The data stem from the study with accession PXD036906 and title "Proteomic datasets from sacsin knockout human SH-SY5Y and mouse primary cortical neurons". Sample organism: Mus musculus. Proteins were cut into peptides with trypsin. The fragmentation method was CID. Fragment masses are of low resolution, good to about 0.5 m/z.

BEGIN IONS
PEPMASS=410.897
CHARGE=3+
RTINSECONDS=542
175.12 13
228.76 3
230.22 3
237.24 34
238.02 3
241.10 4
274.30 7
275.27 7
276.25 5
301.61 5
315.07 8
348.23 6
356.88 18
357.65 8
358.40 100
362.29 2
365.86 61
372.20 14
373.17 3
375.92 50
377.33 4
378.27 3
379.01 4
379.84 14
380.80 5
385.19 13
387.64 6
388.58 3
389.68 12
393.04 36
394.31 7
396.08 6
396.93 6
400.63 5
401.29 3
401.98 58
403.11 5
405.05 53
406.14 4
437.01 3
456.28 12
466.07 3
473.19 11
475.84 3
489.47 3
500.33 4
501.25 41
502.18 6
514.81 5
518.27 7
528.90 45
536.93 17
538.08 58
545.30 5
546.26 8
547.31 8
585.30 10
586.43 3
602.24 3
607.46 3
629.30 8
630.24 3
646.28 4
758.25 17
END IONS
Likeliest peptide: [TMT6plex]-AAEQEAARR [99%]
Theoretical neutral mass: 1229.6679 Da | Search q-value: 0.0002 | Source protein: N-acetylaspartate synthetase (Nat8l, Q3UGX3) | Location: 82-90 | Organism: Mus musculus
Annotated peaks:
ion	m/z
y6²⁺	365.86
y3	401.98
p-H2O³⁺	405.05
b8²⁺	528.90
b3	501.25
y4²⁺	237.24
y6-H2O²⁺	356.88
b5	758.25
b2	372.20
b5²⁺	379.84
y1	175.12
y3-NH3	385.19
y4-NH3	456.28
y4 or a3	473.19
y5-NH3	585.30
b4	629.30
b3+i	502.18
y5²⁺	301.61
y3+i	403.11
y5	602.24
b2+i	373.17
y5-NH3+i	586.43
b4+i	630.24